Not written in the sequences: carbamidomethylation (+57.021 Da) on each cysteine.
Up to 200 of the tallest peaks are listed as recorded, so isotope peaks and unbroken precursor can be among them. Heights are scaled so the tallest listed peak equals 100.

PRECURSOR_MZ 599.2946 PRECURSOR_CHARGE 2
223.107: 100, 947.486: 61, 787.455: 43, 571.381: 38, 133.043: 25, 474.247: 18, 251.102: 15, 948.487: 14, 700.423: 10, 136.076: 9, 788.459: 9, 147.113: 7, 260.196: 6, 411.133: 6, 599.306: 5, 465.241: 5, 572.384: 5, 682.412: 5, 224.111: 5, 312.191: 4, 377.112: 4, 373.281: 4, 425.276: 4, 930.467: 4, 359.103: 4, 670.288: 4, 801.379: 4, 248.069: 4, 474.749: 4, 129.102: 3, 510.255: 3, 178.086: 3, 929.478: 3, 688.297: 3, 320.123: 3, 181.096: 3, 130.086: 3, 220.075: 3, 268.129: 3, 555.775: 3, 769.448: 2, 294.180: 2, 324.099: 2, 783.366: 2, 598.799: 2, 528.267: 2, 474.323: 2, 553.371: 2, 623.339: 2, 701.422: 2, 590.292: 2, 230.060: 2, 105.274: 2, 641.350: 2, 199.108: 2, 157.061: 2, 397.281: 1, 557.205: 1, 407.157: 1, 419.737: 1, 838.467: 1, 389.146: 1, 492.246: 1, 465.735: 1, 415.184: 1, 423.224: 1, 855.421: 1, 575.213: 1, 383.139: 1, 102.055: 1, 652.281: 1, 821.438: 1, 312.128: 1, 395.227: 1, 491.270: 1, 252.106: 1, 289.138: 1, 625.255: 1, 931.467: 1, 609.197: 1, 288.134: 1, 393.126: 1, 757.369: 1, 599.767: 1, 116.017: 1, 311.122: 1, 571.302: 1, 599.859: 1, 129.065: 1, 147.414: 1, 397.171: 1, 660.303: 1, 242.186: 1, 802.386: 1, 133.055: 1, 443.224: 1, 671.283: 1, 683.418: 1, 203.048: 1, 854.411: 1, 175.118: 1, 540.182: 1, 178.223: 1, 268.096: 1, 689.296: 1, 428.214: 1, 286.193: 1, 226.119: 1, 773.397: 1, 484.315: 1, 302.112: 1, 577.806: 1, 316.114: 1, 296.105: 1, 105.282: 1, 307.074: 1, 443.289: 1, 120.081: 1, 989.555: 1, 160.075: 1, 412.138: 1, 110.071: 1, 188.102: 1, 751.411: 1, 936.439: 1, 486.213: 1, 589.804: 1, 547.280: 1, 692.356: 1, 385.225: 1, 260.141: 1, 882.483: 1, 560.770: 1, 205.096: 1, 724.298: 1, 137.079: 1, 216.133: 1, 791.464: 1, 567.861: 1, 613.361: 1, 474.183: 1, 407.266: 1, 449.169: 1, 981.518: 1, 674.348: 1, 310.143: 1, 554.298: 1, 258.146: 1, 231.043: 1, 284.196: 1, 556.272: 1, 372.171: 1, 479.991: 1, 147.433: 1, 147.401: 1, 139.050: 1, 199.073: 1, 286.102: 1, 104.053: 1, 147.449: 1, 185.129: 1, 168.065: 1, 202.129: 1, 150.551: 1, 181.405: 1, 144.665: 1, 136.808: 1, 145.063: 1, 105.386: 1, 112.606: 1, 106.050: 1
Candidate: SYCSEPTLLK
Estimated probability: 0.99
Modifications: only the fixed ones
Precursor mass error: -0.1 ppm
Bonds covered: 8 of 9
Specificity: one end was not made by the enzyme
Residues the ladder does not order: P6-T7
Peaks accounted for:
* 147.113 = y1 +K
* 260.196 = y2 +L
* 373.281 = y3 +L
* 571.381 = y5 +PT
* 286.193 = y5^2
* 700.423 = y6 +E
* 787.455 = y7 +S
* 947.486 = y8 +C
* 474.247 = y8^2
* 555.775 = y9^2 +Y
* 251.102 = b2 +SY
* 411.133 = b3 +C
* 129.102 = y1-18
* 130.086 = y1-17
* 242.186 = y2-18
* 553.371 = y5-18
* 682.412 = y6-18
* 769.448 = y7-18
* 385.225 = y7-18^2
* 929.478 = y8-18
* 930.467 = y8-17
* 465.241 = y8-18^2
* 465.735 = y8-17^2
* 393.126 = b3-18
* 609.197 = b5-18
* 223.107 = a2
* 383.139 = a3
* 590.292 = parent-18^2
* 181.096 = internal PT-18
* 199.108 = internal PT
* 220.075 = internal CS-28
* 230.060 = internal CS-18
* 248.069 = internal CS
* 294.180 = internal PTL-18
* 296.105 = internal YC-28
* 312.191 = internal PTL
* 324.099 = internal YC
* 359.103 = internal CSE-18
* 377.112 = internal CSE
* 415.184 = internal SEPT
* 425.276 = internal PTLL
* 540.182 = internal YCSE
* 102.055 = imm. E
* 133.043 = imm. C(cam)
* 136.076 = imm. Y
* 137.079 = imm. Y+i
* 224.111 = a2+i
* 252.106 = b2+i
* 412.138 = b3+i
* 474.749 = y8^2+i
* 556.272 = y9^2+i
* 572.384 = y5+i
* 683.418 = y6-18+i
* 701.422 = y6+i
* 788.459 = y7+i
* 931.467 = y8-17+i
* 948.487 = y8+i

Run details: Fragmentation was carried out by HCD, with Orbitrap Fusion ETD as the instrument. The peptides are synthetic standards.